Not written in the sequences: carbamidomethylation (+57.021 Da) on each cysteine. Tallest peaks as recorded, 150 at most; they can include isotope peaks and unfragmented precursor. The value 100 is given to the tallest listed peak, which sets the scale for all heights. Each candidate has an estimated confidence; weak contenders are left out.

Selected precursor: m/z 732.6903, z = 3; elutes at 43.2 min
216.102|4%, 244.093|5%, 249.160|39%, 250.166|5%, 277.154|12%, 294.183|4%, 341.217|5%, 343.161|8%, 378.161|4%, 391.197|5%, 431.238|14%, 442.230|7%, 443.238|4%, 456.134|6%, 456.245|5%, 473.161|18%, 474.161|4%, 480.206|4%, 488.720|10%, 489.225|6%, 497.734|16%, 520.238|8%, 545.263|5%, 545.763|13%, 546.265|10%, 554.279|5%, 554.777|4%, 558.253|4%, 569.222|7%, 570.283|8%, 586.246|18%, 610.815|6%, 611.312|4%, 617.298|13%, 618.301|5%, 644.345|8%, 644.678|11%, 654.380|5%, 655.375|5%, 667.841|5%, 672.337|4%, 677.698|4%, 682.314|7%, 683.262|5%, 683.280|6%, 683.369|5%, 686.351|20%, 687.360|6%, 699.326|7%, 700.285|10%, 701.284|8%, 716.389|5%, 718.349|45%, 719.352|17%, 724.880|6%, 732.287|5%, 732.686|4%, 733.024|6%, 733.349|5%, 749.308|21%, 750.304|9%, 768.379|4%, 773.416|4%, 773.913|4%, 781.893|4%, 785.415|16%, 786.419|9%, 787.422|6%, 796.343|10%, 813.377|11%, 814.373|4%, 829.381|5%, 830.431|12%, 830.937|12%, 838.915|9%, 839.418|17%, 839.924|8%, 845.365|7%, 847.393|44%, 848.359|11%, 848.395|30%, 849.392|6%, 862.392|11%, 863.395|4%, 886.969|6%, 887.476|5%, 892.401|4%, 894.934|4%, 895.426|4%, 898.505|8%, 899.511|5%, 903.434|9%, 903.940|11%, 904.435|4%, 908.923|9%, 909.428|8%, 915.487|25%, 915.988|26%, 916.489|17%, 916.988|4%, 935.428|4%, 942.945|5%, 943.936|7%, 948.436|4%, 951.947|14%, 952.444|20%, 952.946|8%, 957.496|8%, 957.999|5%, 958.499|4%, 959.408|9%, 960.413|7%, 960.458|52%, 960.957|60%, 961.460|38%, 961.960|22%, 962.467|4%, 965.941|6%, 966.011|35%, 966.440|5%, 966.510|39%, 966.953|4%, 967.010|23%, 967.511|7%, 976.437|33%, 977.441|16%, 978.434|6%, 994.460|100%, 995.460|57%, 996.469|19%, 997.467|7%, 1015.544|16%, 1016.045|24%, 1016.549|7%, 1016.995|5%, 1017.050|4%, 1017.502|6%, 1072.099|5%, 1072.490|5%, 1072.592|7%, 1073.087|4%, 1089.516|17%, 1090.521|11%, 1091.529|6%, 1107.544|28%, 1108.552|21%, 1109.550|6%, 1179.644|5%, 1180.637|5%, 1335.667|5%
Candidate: YINENDINLIFETADHFK
Estimated confidence: 0.99
Molecular formula: C100H146N24O32; Matched intensity: 60%; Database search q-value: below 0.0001; Residues whose order the peaks leave open: A14-D15, F17-K18
What each peak is: 244.093 [NE internal], 249.160 [a2], 250.166 [a2+i], 277.154 [b2], 294.183 [y2], 341.217 [INL internal], 343.161 [NDI internal], 391.197 [b3], 431.238 [y3], 456.245 [DINL internal], 473.161 [NEND internal], 474.161 [NEND internal+i], 497.734 [y8^2], 520.238 [b4], 545.763 [y9-NH3^2], 546.265 [y9-NH3^2+i], 554.279 [y9^2], 554.777 [y9^2+i], 610.815 [y10^2], 611.312 [y10^2+i], 617.298 [y5], 618.301 [y5+i], 667.841 [y11^2], 718.349 [y6], 719.352 [y6+i], 732.686 [prec^3], 733.024 [prec^3+i], 749.308 [b6], 781.893 [y13^2], 829.381 [y7-H2O], 838.915 [y14^2], 839.418 [y14^2+i], 839.924 [y14^2+2i], 845.365 [b7-NH3], 847.393 [y7], 848.395 [y7+i], 849.392 [y7+2i], 862.392 [b7], 863.395 [b7+i], 903.434 [y15^2], 903.940 [y15^2+i], 904.435 [y15^2+2i], 942.945 [b16-H2O^2], 948.436 [a8], 951.947 [b16^2], 952.444 [b16^2+i], 952.946 [b16^2+2i], 959.408 [b8-NH3], 960.413 [b8-NH3+i], 960.458 [y16^2], 960.957 [y16^2+i], 961.460 [y16^2+2i], 961.960 [y16^2+3i], 976.437 [b8], 977.441 [b8+i], 994.460 [y8], 995.460 [y8+i], 996.469 [y8+2i], 997.467 [y8+3i], 1016.995 [y17^2], 1017.502 [y17^2+i], 1072.490 [b9-NH3], 1089.516 [b9], 1090.521 [b9+i], 1091.529 [b9+2i], 1107.544 [y9], 1108.552 [y9+i], 1109.550 [y9+2i]

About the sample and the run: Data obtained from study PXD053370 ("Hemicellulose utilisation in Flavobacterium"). Biological source: Flavobacterium sp. F52. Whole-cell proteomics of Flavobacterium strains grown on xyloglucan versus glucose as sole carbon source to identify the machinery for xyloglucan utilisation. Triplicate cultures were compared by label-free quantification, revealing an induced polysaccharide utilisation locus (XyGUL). Experimental condition: strain: DSM2064 (UW101); material: whole cells; medium: minimal A medium with xyloglucan. The proteins underwent trypsin digestion. Note that the instrument was Orbitrap Fusion.